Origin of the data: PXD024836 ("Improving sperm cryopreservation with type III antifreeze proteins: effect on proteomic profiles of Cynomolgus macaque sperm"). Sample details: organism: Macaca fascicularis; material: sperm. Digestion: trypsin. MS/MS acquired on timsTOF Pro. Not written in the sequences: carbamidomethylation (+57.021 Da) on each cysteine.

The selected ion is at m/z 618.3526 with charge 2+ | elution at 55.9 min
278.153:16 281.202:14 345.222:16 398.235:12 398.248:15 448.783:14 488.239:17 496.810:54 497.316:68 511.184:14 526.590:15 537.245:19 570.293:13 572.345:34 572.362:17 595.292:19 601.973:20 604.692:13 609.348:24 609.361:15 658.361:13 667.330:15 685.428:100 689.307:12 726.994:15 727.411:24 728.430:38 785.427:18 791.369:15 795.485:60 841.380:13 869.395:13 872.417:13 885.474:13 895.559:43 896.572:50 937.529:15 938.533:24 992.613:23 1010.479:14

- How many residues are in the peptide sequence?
  The peptide is 11 residues long.

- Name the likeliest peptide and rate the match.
  * QDPPILQVLGR, probability 99%

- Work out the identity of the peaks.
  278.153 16 ?
281.202 14 ?
345.222 16 y3
398.235 12 internal QVLG
398.248 15 ?
448.783 14 ?
488.239 17 ?
496.810 54 y9²⁺
497.316 68 ?
511.184 14 ?
526.590 15 ?
537.245 19 ?
570.293 13 ?
572.345 34 y5
572.362 17 ?
595.292 19 ?
601.973 20 ?
604.692 13 ?
609.348 24 prec-H2O²⁺
609.361 15 ?
658.361 13 ?
667.330 15 ?
685.428 100 y6
689.307 12 ?
726.994 15 ?
727.411 24 ?
728.430 38 ?
785.427 18 ?
791.369 15 ?
795.485 60 ?
841.380 13 ?
869.395 13 ?
872.417 13 ?
885.474 13 ?
895.559 43 y8
896.572 50 ?
937.529 15 ?
938.533 24 ?
992.613 23 y9
1010.479 14 ?

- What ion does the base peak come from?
  Identity of m/z 685.428: y6 - the last 6 residues (LQVLGR), charge 1+.

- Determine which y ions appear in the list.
  y3, y5, y6, y8 and y9.

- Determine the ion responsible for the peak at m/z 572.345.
  Assignment for m/z 572.345: y5, i.e. the last 5 residues (QVLGR), charge 1+.